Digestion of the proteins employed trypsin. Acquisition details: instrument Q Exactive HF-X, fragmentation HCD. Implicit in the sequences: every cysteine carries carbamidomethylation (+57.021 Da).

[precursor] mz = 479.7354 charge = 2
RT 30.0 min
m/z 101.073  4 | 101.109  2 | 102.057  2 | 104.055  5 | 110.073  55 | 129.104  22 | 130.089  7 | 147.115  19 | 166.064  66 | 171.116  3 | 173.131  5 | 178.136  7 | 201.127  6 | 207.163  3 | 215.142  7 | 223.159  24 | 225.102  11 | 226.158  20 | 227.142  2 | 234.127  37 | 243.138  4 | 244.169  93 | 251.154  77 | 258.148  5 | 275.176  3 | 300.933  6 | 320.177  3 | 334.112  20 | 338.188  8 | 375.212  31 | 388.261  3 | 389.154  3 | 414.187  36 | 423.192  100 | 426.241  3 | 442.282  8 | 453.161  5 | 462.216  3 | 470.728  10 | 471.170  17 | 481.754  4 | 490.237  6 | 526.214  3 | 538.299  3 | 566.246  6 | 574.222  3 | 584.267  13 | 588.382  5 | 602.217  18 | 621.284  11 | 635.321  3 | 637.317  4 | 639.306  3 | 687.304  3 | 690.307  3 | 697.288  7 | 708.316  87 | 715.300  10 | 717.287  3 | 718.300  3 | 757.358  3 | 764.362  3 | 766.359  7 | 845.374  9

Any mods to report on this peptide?
No.

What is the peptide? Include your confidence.
- IHSMDMPK (prob. 0.99)

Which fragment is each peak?
y_1 (147.115), y_2 (244.169), y_3 (375.212), y_4 (490.237), y_5 (621.284), y_6 (708.316), y_7 (845.374), y_7^2 (423.192), b_2 (251.154), b_3 (338.188), b_6 (715.300), y_1-18 (129.104), y_1-17 (130.089), y_2-18 (226.158), y_2-17 (227.142), y_6-18 (690.307), y_7-18^2 (414.187), b_3-18 (320.177), b_5-18 (566.246), b_6-18 (697.288), a_2 (223.159), a_6 (687.304), p-18^2 (470.728), HS internal (225.102), SMD internal (334.112), HSMD internal (471.170), immonium K (101.109), immonium M (104.055), immonium H (110.073)

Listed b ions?
b2, b3 and b6.

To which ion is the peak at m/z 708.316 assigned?
m/z 708.316 = y_6; the last 6 residues (SMDMPK), charge 1+.

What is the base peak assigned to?
That peak, m/z 423.192, is y_7^2: the last 7 residues (HSMDMPK), charge 2+.

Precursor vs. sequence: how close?
The theoretical value, m/z 479.7279, yields a relative error of +15.7 ppm.